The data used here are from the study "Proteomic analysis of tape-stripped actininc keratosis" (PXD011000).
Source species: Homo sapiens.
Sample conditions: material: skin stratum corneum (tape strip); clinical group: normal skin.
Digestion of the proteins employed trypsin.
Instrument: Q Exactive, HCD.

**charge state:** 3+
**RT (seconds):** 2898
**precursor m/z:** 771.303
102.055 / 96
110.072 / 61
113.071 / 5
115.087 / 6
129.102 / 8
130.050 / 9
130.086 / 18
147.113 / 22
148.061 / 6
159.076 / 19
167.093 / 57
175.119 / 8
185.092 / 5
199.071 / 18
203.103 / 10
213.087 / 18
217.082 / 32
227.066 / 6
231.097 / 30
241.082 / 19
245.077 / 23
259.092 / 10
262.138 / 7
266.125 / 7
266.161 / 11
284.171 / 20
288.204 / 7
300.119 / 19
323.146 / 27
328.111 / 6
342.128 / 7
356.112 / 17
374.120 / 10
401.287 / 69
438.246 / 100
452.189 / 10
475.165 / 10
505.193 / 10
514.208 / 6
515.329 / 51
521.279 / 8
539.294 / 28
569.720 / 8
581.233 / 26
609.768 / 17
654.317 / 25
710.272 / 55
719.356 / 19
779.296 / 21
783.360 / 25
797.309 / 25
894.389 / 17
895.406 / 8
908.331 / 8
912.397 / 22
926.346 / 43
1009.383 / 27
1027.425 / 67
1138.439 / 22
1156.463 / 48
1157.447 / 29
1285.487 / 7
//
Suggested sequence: (cam)-HQEEESETEEDEEDTPGHK (prob. 0.20); else H(cam)QEEESETEEDEEDTPGHK (prob. 0.15)
Labelled peaks (first sequence):
- y1, 147.113
- y2, 284.171
- y4, 438.246
- y5, 539.294
- y6, 654.317
- y7, 783.360
- y8, 912.397
- y9, 1027.425
- y10, 1156.463
- b2, 323.146
- b3, 452.189
- b4, 581.233
- b5, 710.272
- b6, 797.309
- b7, 926.346
- b8^2, 514.208
- b10, 1285.487
- y1-H2O, 129.102
- y1-NH3, 130.086
- y2-H2O, 266.161
- y5-H2O, 521.279
- y8-H2O, 894.389
- b6-H2O, 779.296
- b7-H2O, 908.331
- b8-H2O, 1009.383
- b8-H2O^2, 505.193
- b9-H2O, 1138.439
- b9-H2O^2, 569.720
- a1, 167.093
- ES-H2O internal, 199.071
- ET-CO internal, 203.103
- ET-H2O internal, 213.087
- ES internal, 217.082
- ED-H2O internal, 227.066
- ET internal, 231.097
- EE-H2O internal, 241.082
- ED internal, 245.077
- EE internal, 259.092
- EED internal, 374.120
- EEES internal, 475.165
- immonium E, 102.055
- immonium H, 110.072